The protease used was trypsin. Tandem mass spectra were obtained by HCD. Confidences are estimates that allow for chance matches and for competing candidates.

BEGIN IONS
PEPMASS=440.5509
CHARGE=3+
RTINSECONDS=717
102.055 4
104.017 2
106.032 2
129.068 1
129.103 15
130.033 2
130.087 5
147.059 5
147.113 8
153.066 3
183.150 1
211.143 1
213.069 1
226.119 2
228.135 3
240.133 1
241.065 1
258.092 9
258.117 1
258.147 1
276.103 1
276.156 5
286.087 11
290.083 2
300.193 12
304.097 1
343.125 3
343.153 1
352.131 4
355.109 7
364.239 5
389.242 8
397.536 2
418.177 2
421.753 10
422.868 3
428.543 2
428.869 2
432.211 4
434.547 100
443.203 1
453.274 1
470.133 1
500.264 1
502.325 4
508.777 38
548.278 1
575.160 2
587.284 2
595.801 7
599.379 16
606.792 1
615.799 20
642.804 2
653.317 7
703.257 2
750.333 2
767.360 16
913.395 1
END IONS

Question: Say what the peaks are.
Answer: y1 +K = 147.113 | y2 +E = 276.156 | y3 +L = 389.242 | y4 +L = 502.325 | y5 +P = 599.379 | y5 2+ = 300.193 | y6 2+ +K = 364.239 | y8 2+ +C(+57.02)E = 508.777 | y9 2+ +C(+71.04) = 595.801 | y9 3+ = 397.536 | b2 +EC(+71.04) = 304.097 | y1-H2O = 129.103 | y1-NH3 = 130.087 | y2-H2O = 258.147 | y8-NH3 2+ = 500.264 | y9-NH3 2+ = 587.284 | b2-H2O = 286.087 | b4-H2O = 575.160 | b5-H2O = 703.257 | b5-H2O 2+ = 352.131 | b7-H2O = 913.395 | a1 = 102.055 | a2 = 276.103 | p-H2O 3+ = 434.547 | internal-PL-CO = 183.150 | internal-PL = 211.143 | internal-C(+57.02)E = 290.083 | internal-C(+57.02)EK = 418.177 | internal-PLLE = 453.274

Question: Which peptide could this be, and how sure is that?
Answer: EC(+71.04)C(+57.02)EKPLLEK
Confidence: 0.90